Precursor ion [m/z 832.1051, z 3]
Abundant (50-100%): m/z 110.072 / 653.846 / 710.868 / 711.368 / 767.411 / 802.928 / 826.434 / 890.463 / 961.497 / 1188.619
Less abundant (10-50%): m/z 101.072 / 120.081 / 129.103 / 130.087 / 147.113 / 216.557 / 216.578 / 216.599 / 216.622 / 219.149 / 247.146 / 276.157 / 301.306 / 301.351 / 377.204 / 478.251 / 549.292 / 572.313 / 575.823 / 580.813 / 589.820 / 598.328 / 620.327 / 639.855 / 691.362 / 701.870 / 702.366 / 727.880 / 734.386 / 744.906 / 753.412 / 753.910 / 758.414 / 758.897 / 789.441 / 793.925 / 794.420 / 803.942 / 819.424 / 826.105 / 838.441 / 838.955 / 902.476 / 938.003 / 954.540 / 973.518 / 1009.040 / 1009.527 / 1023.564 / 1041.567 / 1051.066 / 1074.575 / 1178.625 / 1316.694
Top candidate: EGLQRGISLSHQNLAAQAAATTEK - very strong, 99%
Elemental formula: C104H176N34O37 | Theoretical neutral mass: 2493.2936 Da | Error: -0.0 ppm | Intensity explained: 77% | Source protein: Capping protein inhibiting regulator of actin like (Cracdl, F7B0R9) | Protein positions: 592-615 | Species: Mus musculus | Measured neutral mass: 2493.293 Da
Interpreted peaks:
- 101.072: imm Q
- 110.072: imm H
- 129.103: y1-H2O
- 130.087: y1-NH3
- 147.113: y1
- 276.157: y2
- 377.204: y3
- 478.251: y4
- 549.292: y5
- 580.813: b11-H2O^2+
- 589.820: b11^2+
- 620.327: y6
- 653.846: b12^2+
- 691.362: y7
- 701.870: b13-H2O^2+
- 702.366: b13-NH3^2+
- 710.868: b13^2+
- 711.368: b13^2+ isotope
- 758.414: b14-H2O^2+
- 758.897: b14-NH3^2+
- 767.411: b14^2+
- 793.925: b15-H2O^2+
- 794.420: b15-NH3^2+
- 802.928: b15^2+
- 819.424: y8
- 826.105: precursor-H2O^3+
- 826.434: precursor-NH3^3+
- 838.441: b16^2+
- 890.463: y9
- 902.476: b17^2+
- 938.003: b18^2+
- 954.540: b9
- 961.497: y10
- 973.518: b19^2+
- 1009.040: b20^2+
- 1023.564: b10-H2O
- 1041.567: b10
- 1074.575: y11
- 1178.625: b11
- 1188.619: y12
- 1316.694: y13

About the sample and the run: This one is from Mus musculus. The sample: strain: C57BL/10J; extract: SDS lysate, MED FASP LysC and trypsin digest. Cleaved with trypsin. Fragmentation was carried out by HCD, with Q Exactive HF as the instrument.